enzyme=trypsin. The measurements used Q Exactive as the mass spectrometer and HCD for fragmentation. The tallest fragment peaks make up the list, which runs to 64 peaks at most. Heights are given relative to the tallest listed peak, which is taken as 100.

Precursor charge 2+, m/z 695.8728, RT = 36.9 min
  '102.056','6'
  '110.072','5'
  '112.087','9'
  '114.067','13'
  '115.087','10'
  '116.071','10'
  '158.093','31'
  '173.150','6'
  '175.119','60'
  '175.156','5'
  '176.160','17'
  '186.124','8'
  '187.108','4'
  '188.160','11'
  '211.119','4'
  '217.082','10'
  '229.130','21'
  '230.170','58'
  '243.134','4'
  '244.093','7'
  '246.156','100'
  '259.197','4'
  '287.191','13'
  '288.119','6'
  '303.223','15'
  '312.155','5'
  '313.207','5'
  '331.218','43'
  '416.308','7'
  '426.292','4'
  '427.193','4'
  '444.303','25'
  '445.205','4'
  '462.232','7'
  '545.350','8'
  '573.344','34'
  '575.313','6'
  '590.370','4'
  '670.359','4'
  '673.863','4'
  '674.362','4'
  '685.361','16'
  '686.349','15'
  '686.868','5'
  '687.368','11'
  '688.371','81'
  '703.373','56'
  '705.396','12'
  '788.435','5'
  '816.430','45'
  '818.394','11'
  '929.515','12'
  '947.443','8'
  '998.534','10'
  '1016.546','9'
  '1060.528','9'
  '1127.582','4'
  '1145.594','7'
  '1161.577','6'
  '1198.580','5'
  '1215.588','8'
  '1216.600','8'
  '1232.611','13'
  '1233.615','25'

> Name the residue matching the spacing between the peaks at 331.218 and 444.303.
The difference is 113.085, which corresponds to leucine or isoleucine (L/I), residue mass 113.084.

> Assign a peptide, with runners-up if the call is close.
1. [+229.1629]-TLEDQLSEAR, probability 0.99

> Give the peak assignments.
175.119  y1 +R
246.156  y2 +A
462.232  y4 +SE
575.313  y5 +L
703.373  y6 +Q
818.394  y7 +D
947.443  y8 +E
1060.528  y9 +L
331.218  b1 +[+229.1629]-T
444.303  b2 +L
573.344  b3 +E
688.371  b4 +D
816.430  b5 +Q
929.515  b6 +L
1016.546  b7 +S
1145.594  b8 +E
158.093  y1-NH3
229.130  y2-NH3
445.205  y4-NH3
685.361  y6-H2O
686.349  y6-NH3
426.292  b2-H2O
670.359  b4-H2O
998.534  b7-H2O
1127.582  b8-H2O
303.223  a1
416.308  a2
545.350  a3
788.435  a5
686.868  p-H2O(2+)
217.082  int. SE
243.134  int. LE
244.093  int. DQ
288.119  int. SEA
102.056  imm(E)
112.087  imm(R-NH3)
230.170  whole tag